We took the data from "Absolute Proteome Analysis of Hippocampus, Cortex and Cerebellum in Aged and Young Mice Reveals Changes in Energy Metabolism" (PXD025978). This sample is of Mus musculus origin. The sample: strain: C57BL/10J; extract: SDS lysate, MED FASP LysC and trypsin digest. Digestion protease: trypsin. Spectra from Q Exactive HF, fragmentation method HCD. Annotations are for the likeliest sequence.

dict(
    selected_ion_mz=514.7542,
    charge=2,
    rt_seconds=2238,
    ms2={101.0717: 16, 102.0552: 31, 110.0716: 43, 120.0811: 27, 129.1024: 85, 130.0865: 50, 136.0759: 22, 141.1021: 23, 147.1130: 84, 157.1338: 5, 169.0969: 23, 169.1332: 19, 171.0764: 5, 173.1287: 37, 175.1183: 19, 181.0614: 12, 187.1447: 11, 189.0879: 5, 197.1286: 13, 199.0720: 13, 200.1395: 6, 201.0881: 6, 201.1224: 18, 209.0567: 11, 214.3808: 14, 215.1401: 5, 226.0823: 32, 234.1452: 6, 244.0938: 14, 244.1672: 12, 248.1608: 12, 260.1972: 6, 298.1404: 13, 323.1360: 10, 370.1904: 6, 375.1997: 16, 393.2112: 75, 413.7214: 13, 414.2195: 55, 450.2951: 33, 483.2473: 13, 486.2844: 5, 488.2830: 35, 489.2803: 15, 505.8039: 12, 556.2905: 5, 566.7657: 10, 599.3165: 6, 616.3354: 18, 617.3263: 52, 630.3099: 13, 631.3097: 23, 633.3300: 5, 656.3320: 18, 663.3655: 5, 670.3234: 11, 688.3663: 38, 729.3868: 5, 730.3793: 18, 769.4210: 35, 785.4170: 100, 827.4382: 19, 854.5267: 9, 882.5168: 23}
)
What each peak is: 175.12 y1 +R | 375.20 y3 +AE | 488.28 y4 +L | 617.33 y5 +E | 688.37 y6 +A | 785.42 y7 +P | 393.21 y7++ | 244.09 b2 +EN | 599.32 y5-H2O | 226.08 b2-H2O | 323.14 b3-H2O | 102.06 a1 | 298.14 internal PAE
Proposed sequence: ENPAELAER, probability 0.99
Molecular formula: C42H69N13O17; Calculated monoisotopic mass: 1027.4934 Da; Error: +0.4 ppm; Share of listed intensity explained: 31%; Protein match: Protein EFR3 homolog B (Efr3b, Q6ZQ18); Location: 226-234; Taxon: Mus musculus; Measured neutral mass: 1027.494 Da